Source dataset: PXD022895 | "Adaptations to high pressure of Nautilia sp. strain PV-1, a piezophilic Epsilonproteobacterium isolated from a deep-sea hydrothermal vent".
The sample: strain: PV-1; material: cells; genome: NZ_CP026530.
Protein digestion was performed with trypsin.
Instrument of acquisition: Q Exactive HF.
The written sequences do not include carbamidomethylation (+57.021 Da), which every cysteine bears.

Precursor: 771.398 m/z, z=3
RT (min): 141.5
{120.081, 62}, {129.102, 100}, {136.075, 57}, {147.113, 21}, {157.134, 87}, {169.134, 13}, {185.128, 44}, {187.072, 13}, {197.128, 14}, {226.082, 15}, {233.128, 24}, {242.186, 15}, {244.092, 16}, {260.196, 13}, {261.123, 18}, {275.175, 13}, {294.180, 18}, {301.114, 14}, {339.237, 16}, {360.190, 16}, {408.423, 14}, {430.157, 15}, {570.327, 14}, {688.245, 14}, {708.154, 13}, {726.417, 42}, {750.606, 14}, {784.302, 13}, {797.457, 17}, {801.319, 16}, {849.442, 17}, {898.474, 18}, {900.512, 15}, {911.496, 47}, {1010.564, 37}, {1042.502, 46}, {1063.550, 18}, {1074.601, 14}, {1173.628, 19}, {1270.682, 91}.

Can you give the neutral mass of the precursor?
Result 2311.172 Da; calc: (m/z − 1.00728) × 3.

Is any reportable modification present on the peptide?
No.

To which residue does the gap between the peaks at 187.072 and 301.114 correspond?
The separation is 114.042, consistent with asparagine (N) at residue mass 114.043.

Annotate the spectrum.
120.081,immonium F
129.102,y1-H2O
136.075,immonium Y
147.113,y1
187.072,b2
226.082,int NE-H2O
233.128,int PY-CO
242.186,int LK
244.092,int NE
261.123,int PY
294.180,y2
301.114,b3
339.237,int KIP
360.190,int PYV
430.157,b4
570.327,y4
688.245,b6
726.417,y6
784.302,b7-NH3
797.457,y7
801.319,b7
911.496,y8
1010.564,y9
1042.502,b9
1063.550,y18^2
1173.628,y10
1270.682,y11

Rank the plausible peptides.
1. DANEEELKIPYVNAGVYLFK (99%)

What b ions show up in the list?
b2, b3, b4, b6, b7 and b9.